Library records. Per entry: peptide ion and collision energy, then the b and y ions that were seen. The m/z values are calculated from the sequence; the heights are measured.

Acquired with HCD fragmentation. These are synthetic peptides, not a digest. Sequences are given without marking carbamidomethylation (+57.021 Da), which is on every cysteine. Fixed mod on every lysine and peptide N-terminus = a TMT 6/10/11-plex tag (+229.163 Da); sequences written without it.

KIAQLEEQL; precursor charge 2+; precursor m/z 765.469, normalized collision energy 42
132.102 , 60 (y(1))
260.160 , 30 (y(2))
450.308 , 1000 (b(4)(2+))
506.850 , 340 (b(5)(2+))
571.371 , 470 (b(6)(2+))
587.428 , 260 (b(1))
635.892 , 170 (b(7)(2+))
699.922 , 30 (b(8)(2+))
700.512 , 90 (b(2))
771.549 , 120 (b(3))
899.608 , 170 (b(4))
1012.692 , 40 (b(5))
1141.734 , 50 (b(6))
1270.777 , 20 (b(7))

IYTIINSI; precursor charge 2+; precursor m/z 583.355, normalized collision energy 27
132.102 , 70 (y(1))
219.134 , 386 (y(2))
333.177 , 175 (y(3))
343.254 , 35 (b(1))
506.318 , 53 (b(2))
607.365 , 263 (b(3))
720.449 , 1000 (b(4))
833.533 , 772 (b(5))
947.576 , 298 (b(6))
1034.608 , 35 (b(7))

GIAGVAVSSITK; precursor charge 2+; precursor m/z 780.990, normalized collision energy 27
287.192 , 210 (b(1))
376.276 , 500 (y(1))
400.276 , 990 (b(2))
471.313 , 680 (b(3))
477.323 , 740 (y(2))
528.334 , 230 (b(4))
590.407 , 170 (y(3))
627.403 , 950 (b(5))
677.440 , 410 (y(4))
698.440 , 730 (b(6))
764.472 , 1000 (y(5))
797.508 , 800 (b(7))
863.540 , 440 (y(6))
884.540 , 250 (b(8))
934.577 , 800 (y(7))
971.572 , 140 (b(9))
1033.646 , 100 (y(8))
1084.656 , 200 (b(10))
1090.667 , 540 (y(9))
1161.704 , 460 (y(10))
1185.704 , 180 (b(11))

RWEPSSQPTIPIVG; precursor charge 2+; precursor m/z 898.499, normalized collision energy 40
175.108 , 120 (y(2))
288.192 , 50 (y(3))
385.245 , 170 (y(4))
386.271 , 200 (b(1))
550.788 , 1000 (b(7)(2+))
572.351 , 50 (b(2))
599.314 , 300 (b(8)(2+))
649.838 , 510 (b(9)(2+))
701.393 , 360 (b(3))
706.380 , 70 (b(10)(2+))
885.478 , 50 (b(5))
972.510 , 180 (b(6))
1100.569 , 450 (b(7))
1298.669 , 180 (b(9))
1411.753 , 70 (b(10))

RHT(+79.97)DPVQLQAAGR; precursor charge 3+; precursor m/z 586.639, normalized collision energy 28
175.119 , 40 (y(1))
232.140 , 10 (y(2))
262.169 , 40 (b(2)(2+))
303.178 , 30 (y(3))
352.676 , 100 (b(3)(2+))
374.215 , 30 (y(4))
386.271 , 10 (b(1))
410.189 , 1000 (b(4)(2+))
470.272 , 70 (y(9)(2+))
502.273 , 50 (y(5))
508.250 , 70 (b(6)(2+))
572.279 , 80 (b(7)(2+))
615.357 , 60 (y(6))
628.821 , 40 (b(8)(2+))
692.850 , 30 (b(9)(2+))
728.369 , 20 (b(10)(2+))
743.416 , 70 (y(7))
763.888 , 10 (b(11)(2+))
819.371 , 30 (b(4))
939.537 , 410 (y(9))
1054.564 , 50 (y(10))

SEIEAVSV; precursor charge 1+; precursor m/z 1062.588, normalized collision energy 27
317.202 , 40 (b(1))
446.245 , 180 (b(2))
559.329 , 210 (b(3))
688.371 , 410 (b(4))
759.409 , 640 (b(5))
858.477 , 1000 (b(6))
945.509 , 260 (b(7))

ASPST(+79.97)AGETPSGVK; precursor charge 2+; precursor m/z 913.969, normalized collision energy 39
301.207 , 660 (b(1))
376.276 , 760 (y(1))
388.239 , 880 (b(2))
475.344 , 130 (y(2))
485.292 , 40 (b(3))
532.366 , 280 (y(3))
572.324 , 110 (b(4))
619.398 , 80 (y(4))
716.450 , 1000 (y(5))
817.498 , 230 (y(6))
946.541 , 60 (y(7))
1003.562 , 200 (y(8))
1010.439 , 20 (b(8))
1074.599 , 190 (y(9))

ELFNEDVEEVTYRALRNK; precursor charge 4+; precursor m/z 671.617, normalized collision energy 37
359.213 , 520 (b(1))
376.276 , 900 (y(1))
450.612 , 460 (y(9)(3+))
472.297 , 600 (b(2))
490.319 , 140 (y(2))
493.626 , 570 (y(10)(3+))
536.640 , 130 (y(11)(3+))
569.663 , 1000 (y(12)(3+))
608.006 , 90 (y(13)(3+))
619.365 , 540 (b(3))
625.880 , 210 (y(8)(2+))
733.408 , 540 (b(4))
738.057 , 220 (y(16)(3+))
739.936 , 250 (y(10)(2+))
775.752 , 180 (y(17)(3+))
804.457 , 480 (y(11)(2+))
853.991 , 160 (y(12)(2+))
862.451 , 240 (b(5))
911.505 , 260 (y(13)(2+))
976.026 , 110 (y(14)(2+))
977.478 , 990 (b(6))
1033.047 , 120 (y(15)(2+))
1076.546 , 150 (b(7))
1106.582 , 160 (y(16)(2+))
1163.124 , 100 (y(17)(2+))
1205.589 , 150 (b(8))

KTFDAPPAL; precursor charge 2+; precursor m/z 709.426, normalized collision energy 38
203.139 , 20 (y(2))
300.192 , 190 (y(3))
397.245 , 470 (y(4))
468.282 , 10 (y(5))
475.789 , 1000 (b(4)(2+))
511.308 , 470 (b(5)(2+))
559.834 , 560 (b(6)(2+))
587.428 , 50 (b(1))
608.361 , 50 (b(7)(2+))
643.879 , 60 (b(8)(2+))
688.476 , 20 (b(2))
835.544 , 10 (b(3))
950.571 , 290 (b(4))
1021.608 , 130 (b(5))